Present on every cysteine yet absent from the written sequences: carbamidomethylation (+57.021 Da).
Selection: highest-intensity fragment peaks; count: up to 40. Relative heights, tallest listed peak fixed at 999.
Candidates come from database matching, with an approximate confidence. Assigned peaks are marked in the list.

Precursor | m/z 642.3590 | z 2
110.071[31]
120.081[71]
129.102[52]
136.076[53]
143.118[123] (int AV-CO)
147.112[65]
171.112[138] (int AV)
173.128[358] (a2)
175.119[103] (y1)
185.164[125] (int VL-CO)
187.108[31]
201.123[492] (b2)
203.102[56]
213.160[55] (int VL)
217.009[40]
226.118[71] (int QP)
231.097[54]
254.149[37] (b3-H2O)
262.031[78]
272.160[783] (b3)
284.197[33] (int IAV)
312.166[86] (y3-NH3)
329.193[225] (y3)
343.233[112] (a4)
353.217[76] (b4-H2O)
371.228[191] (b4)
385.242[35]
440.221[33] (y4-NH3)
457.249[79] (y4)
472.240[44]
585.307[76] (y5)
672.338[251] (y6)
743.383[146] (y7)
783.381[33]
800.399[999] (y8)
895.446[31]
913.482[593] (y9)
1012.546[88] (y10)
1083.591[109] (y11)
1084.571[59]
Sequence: SIAVLGASQQPGR
Conf.: almost certain, 99%
Modified residues: none | Calculated monoisotopic mass: 1282.6993 Da | Explained intensity: 88% | Measured neutral mass: 1282.703 Da | Residues the ladder does not order: S1-I2, P11-G12

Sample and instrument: The peptides come from proteins digested with trypsin. Acquired on Q Exactive with HCD.